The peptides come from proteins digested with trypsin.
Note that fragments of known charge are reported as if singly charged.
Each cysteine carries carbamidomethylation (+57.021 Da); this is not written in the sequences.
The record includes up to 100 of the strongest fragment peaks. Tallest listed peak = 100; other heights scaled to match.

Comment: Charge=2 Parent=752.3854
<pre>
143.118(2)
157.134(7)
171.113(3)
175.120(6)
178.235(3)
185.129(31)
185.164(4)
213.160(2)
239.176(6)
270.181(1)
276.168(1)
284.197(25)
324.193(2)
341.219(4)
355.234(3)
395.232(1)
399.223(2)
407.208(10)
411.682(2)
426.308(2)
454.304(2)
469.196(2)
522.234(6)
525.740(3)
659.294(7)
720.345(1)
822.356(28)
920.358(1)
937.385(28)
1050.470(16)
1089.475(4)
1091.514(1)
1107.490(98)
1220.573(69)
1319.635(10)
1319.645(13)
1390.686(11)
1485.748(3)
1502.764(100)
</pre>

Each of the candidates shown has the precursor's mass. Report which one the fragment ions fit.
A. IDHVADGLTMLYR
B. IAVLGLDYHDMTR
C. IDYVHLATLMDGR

Final answer: B, IAVLGLDYHDMTR. Looking at matched b and y ions, we get 2 for A, 18 for B and 2 for C.

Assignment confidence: 0.99
Marked peaks: {"1107.490": "y9", "1220.573": "y10", "185.129": "b2", "937.385": "y7", "822.356": "y6", "284.197": "b3", "1050.470": "y8", "1319.645": "y11", "1390.686": "y12", "407.208": "y3", "659.294": "y5", "157.134": "a2", "522.234": "y4", "175.120": "y1", "185.164": "internal-VL-CO", "1089.475": "y9-H2O", "341.219": "internal-AVLG", "171.113": "internal-AV", "525.740": "y8²⁺", "399.223": "internal-LGLD", "469.196": "y7²⁺", "213.160": "internal-VL", "143.118": "internal-AV-CO", "426.308": "a5", "411.682": "y6²⁺", "454.304": "b5", "920.358": "y7-NH3", "276.168": "y2", "270.181": "internal-VLG"}